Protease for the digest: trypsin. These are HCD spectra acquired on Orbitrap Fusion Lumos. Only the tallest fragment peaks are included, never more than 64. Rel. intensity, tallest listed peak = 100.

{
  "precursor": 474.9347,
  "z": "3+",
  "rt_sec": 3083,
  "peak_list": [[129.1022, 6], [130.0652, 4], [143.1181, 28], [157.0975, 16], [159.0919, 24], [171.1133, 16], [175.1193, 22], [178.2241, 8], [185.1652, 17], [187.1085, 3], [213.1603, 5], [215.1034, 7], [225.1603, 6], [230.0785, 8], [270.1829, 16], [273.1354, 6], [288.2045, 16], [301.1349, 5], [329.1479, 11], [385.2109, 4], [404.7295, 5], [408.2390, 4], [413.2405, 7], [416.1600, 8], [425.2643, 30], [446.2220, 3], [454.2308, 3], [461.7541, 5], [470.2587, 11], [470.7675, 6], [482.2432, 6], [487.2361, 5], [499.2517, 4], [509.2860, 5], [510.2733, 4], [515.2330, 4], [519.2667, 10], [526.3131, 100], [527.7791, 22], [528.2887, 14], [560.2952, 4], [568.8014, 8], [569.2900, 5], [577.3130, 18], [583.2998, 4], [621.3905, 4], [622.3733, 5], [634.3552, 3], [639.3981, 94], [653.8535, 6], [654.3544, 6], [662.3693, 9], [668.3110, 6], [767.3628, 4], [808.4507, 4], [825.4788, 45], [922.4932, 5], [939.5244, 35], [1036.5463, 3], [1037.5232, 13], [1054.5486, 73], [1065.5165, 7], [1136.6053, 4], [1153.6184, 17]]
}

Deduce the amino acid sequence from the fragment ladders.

At charge 3+, a precursor m/z of 474.9347 gives a neutral mass of 1421.782 Da.

Take water plus a proton (19.018) as the start and read the y series from the C-terminus:
y1 175.1193: +156.1015 = R
y2 288.2045: +113.0852 = L/I
y3 425.2643: +137.0598 = H
y4 526.3131: +101.0488 = T
y5 639.3981: +113.0850 = L/I
y6 825.4788: +186.0807 = W
y7 939.5244: +114.0456 = N
y8 1054.5486: +115.0242 = D
y9 1153.6184: +99.0698 = V
MH+ exceeds the last y ion by 269.17, corresponding to a gap, perhaps L/I + R

Reading from the N-terminal end, the b series starts at a proton (1.007):
b ion 157.0975: +156.0902 = a gap, perhaps R, or G + V
b ion 270.1829: +113.0854 = L/I

From these steps alone: {156.0902}LVDNWLTHLR. I and L are not distinguished.

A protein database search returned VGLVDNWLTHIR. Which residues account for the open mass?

Gap 156.0902 -> VG (156.090)
Its calculated mass is 1421.778 Da, and the precursor gives 1421.782.

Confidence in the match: near certain, 99%
Assignments: 129.1022 a2 | 143.1181 internal GL-CO | 157.0975 b2 | 159.0919 Imm-W | 171.1133 internal GL | 175.1193 y1 | 185.1652 internal LV-CO | 187.1085 internal VD-CO | 213.1603 internal LV | 215.1034 internal VD | 230.0785 internal DN | 270.1829 b3 | 288.2045 y2 | 329.1479 internal VDN | 385.2109 y9 3+ | 404.7295 y6-NH3 2+ | 408.2390 y3-NH3 | 413.2405 y6 2+ | 416.1600 internal DNW | 425.2643 y3 | 461.7541 y7-NH3 2+ | 509.2860 y4-NH3 | 519.2667 y8-NH3 2+ | 526.3131 y4 | 527.7791 y8 2+ | 568.8014 y9-NH3 2+ | 577.3130 y9 2+ | 621.3905 y5-H2O | 622.3733 y5-NH3 | 639.3981 y5 | 653.8535 y11-NH3 2+ | 654.3544 y11-NH3 2+ isotope | 662.3693 y11 2+ | 808.4507 y6-NH3 | 825.4788 y6 | 922.4932 y7-NH3 | 939.5244 y7 | 1036.5463 y8-H2O | 1037.5232 y8-NH3 | 1054.5486 y8 | 1153.6184 y9